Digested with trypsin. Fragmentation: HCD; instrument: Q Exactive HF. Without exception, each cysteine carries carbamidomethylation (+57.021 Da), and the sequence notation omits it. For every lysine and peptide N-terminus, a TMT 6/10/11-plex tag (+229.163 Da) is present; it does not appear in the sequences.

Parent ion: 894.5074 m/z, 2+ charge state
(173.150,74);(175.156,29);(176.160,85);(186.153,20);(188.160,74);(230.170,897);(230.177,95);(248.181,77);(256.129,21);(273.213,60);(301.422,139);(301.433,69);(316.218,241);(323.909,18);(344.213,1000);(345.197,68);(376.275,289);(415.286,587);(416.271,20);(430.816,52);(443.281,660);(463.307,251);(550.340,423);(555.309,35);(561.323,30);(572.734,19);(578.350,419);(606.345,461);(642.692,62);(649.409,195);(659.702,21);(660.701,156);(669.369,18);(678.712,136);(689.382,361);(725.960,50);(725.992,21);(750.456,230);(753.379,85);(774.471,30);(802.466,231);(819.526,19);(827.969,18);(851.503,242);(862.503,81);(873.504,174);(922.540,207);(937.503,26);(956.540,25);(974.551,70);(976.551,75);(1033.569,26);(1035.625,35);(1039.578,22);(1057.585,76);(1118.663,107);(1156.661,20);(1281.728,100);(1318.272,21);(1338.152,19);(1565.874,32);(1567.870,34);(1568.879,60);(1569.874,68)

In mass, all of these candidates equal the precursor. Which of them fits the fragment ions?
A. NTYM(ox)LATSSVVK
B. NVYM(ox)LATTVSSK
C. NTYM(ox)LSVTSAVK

Best fit: B

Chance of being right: 99%
Fragment assignments:
  344.213 b_1
  230.170 whole tag
  443.281 b_2
  415.286 a_2
  606.345 b_3
  550.340 y_3
  578.350 a_3
  689.382 b_4-CH4SO
  376.275 y_1
  463.307 y_2
  851.503 y_6
  316.218 a_1
  802.466 b_5-CH4SO
  750.456 y_5
  922.540 y_7
  649.409 y_4
  873.504 b_6-CH4SO
  1118.663 y_9-CH4SO
  1281.728 y_10-CH4SO
  753.379 b_4
  862.503 precursor-CH4SO++
  974.551 b_7-CH4SO
  1035.625 y_8
  937.503 b_6